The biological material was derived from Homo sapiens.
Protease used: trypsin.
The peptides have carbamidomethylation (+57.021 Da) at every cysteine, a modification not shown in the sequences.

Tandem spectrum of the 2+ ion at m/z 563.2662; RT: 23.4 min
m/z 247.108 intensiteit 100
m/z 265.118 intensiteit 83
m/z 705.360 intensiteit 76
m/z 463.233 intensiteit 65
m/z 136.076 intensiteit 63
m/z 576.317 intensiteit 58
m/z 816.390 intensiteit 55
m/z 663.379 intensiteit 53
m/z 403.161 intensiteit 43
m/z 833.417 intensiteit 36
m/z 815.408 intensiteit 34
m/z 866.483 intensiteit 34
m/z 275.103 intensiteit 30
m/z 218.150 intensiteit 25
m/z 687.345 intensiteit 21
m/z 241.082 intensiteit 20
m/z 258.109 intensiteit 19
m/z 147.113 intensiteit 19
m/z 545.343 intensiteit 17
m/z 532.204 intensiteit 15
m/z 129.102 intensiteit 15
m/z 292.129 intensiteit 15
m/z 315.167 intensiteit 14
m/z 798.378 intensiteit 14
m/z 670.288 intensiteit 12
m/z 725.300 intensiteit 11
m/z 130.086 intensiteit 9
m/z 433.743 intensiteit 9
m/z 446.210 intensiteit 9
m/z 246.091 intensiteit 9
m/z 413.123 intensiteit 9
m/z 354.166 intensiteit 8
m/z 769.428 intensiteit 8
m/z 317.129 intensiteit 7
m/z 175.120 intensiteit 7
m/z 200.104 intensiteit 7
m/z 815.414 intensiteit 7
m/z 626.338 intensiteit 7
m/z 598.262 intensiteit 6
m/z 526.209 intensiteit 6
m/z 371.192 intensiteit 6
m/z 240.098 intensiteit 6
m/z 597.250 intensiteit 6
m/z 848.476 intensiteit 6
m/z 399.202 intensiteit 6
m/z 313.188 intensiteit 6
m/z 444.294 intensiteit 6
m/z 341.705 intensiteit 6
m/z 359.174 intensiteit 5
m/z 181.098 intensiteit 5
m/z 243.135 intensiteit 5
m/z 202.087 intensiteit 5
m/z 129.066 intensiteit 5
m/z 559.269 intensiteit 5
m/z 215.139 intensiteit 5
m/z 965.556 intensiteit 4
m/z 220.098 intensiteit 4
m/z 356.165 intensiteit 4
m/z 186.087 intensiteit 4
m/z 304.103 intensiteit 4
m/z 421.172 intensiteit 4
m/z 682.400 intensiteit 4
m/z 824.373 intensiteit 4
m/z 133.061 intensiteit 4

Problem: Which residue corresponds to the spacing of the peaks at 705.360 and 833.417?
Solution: Measured gap 128.057 versus residue mass 128.059: a match to glutamine (Q).

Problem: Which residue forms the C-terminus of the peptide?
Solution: That is lysine (K).

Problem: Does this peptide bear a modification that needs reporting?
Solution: No modifications to list.

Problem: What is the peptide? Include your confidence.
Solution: EYQELMNAK
Certainty: confident

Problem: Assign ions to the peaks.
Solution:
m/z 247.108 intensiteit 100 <?>
m/z 265.118 intensiteit 83 <a2>
m/z 705.360 intensiteit 76 <y6>
m/z 463.233 intensiteit 65 <y4>
m/z 136.076 intensiteit 63 <immonium Y>
m/z 576.317 intensiteit 58 <y5>
m/z 816.390 intensiteit 55 <y7-17>
m/z 663.379 intensiteit 53 <?>
m/z 403.161 intensiteit 43 <b3-18>
m/z 833.417 intensiteit 36 <y7>
m/z 815.408 intensiteit 34 <y7-18>
m/z 866.483 intensiteit 34 <?>
m/z 275.103 intensiteit 30 <b2-18>
m/z 218.150 intensiteit 25 <y2>
m/z 687.345 intensiteit 21 <y6-18>
m/z 241.082 intensiteit 20 <?>
m/z 258.109 intensiteit 19 <QE internal>
m/z 147.113 intensiteit 19 <y1>
m/z 545.343 intensiteit 17 <?>
m/z 532.204 intensiteit 15 <b4-18>
m/z 129.102 intensiteit 15 <y1-18>
m/z 292.129 intensiteit 15 <YQ internal>
m/z 315.167 intensiteit 14 <y3-17>
m/z 798.378 intensiteit 14 <?>
m/z 670.288 intensiteit 12 <?>
m/z 725.300 intensiteit 11 <?>
m/z 130.086 intensiteit 9 <y1-17>
m/z 433.743 intensiteit 9 <?>
m/z 446.210 intensiteit 9 <y4-17>
m/z 246.091 intensiteit 9 <MN internal>
m/z 413.123 intensiteit 9 <?>
m/z 354.166 intensiteit 8 <?>
m/z 769.428 intensiteit 8 <?>
m/z 317.129 intensiteit 7 <MNA internal>
m/z 175.120 intensiteit 7 <?>
m/z 200.104 intensiteit 7 <?>
m/z 815.414 intensiteit 7 <?>
m/z 626.338 intensiteit 7 <?>
m/z 598.262 intensiteit 6 <?>
m/z 526.209 intensiteit 6 <?>
m/z 371.192 intensiteit 6 <QEL internal>
m/z 240.098 intensiteit 6 <QE-18 internal>
m/z 597.250 intensiteit 6 <?>
m/z 848.476 intensiteit 6 <?>
m/z 399.202 intensiteit 6 <?>
m/z 313.188 intensiteit 6 <?>
m/z 444.294 intensiteit 6 <?>
m/z 341.705 intensiteit 6 <?>
m/z 359.174 intensiteit 5 <LMN internal>
m/z 181.098 intensiteit 5 <?>
m/z 243.135 intensiteit 5 <EL internal>
m/z 202.087 intensiteit 5 <?>
m/z 129.066 intensiteit 5 <?>
m/z 559.269 intensiteit 5 <?>
m/z 215.139 intensiteit 5 <EL-28 internal>
m/z 965.556 intensiteit 4 <?>
m/z 220.098 intensiteit 4 <?>
m/z 356.165 intensiteit 4 <?>
m/z 186.087 intensiteit 4 <NA internal>
m/z 304.103 intensiteit 4 <?>
m/z 421.172 intensiteit 4 <b3>
m/z 682.400 intensiteit 4 <?>
m/z 824.373 intensiteit 4 <?>
m/z 133.061 intensiteit 4 <?>

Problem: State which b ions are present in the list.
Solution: b3.

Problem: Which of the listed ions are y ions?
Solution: y1, y2, y4, y5, y6 and y7.

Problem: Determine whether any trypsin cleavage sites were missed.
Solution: There are none.